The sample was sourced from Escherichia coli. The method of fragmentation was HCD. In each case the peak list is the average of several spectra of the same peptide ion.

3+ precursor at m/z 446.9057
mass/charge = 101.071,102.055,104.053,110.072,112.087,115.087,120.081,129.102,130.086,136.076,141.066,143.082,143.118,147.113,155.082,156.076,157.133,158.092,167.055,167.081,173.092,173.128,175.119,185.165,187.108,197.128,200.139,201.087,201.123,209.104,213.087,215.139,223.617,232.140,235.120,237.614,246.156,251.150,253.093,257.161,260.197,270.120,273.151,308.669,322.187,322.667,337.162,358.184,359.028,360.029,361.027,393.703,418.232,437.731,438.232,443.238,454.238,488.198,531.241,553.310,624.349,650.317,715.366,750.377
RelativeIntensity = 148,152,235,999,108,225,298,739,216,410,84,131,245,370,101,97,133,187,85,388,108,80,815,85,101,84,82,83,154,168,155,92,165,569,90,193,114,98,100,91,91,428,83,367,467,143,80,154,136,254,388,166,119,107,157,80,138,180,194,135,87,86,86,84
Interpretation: AHQHGIAAVALHN, 99%
Chemical formula: C58H91N21O16 | Explained intensity: 29% | From protein: Hydroxycarboxylate dehydrogenase B (hcxB, P30178) | Residues: 105-117 | Stretches of unproven order: A1-H2, A10-L11, H12-N13
Assignments:
| m/z | ion |
|---|---|
| 270.120 | y2 |
| 454.238 | y4 |
| 553.310 | y5 |
| 624.349 | y6 |
| 209.104 | b2 |
| 337.162 | b3 |
| 237.614 | b4^2 |
| 531.241 | b5 |
| 322.667 | b6^2 |
| 715.366 | b7 |
| 358.184 | b7^2 |
| 393.703 | b8^2 |
| 443.238 | b9^2 |
| 253.093 | y2-NH3 |
| 322.187 | ALH internal |
| 101.071 | Q immonium |
| 110.072 | H immonium |